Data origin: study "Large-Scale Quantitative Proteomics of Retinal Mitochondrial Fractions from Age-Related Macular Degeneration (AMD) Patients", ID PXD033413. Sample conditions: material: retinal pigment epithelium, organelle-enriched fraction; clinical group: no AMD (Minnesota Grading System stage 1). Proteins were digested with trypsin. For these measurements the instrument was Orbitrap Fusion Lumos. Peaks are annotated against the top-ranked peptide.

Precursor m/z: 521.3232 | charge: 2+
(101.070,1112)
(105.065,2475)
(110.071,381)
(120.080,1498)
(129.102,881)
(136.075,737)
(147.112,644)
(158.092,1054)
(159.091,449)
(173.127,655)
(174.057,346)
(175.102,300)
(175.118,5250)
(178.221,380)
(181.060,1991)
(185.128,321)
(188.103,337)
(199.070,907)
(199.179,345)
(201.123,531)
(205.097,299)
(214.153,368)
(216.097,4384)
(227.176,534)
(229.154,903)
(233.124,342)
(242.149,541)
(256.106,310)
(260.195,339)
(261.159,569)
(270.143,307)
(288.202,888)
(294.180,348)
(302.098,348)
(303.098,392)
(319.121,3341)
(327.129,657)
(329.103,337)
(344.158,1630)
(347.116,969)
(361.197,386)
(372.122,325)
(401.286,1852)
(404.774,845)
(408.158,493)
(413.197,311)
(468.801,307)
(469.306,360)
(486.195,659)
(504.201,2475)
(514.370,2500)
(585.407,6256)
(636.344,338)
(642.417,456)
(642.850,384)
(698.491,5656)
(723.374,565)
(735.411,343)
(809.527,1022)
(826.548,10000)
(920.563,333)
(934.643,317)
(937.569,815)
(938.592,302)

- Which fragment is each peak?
  y1 +R 175.118, y2 +L 288.202, y3 +L 401.286, y4 +L 514.370, y5 +A 585.407, y6 +L 698.491, y7 +Q 826.548, b2 +SQ 216.097, b3 +Q 344.158, y1-NH3 158.092, y7-NH3 809.527, b2-NH3 199.070, b3-NH3 327.129, a2 188.103, LA internal 185.128, LL-CO internal 199.179, QL-CO internal 214.153, LL internal 227.176, QL internal 242.149, immonium Q 101.070

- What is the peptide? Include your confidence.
  SQQLALLLR (firm)

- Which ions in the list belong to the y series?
  y1, y2, y3, y4, y5, y6 and y7.

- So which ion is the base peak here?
  That's y7 at m/z 826.548, in other words the last 7 residues (QLALLLR), charge 1+.

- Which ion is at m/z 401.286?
  m/z 401.286 represents y3, namely the last 3 residues (LLR), charge 1+.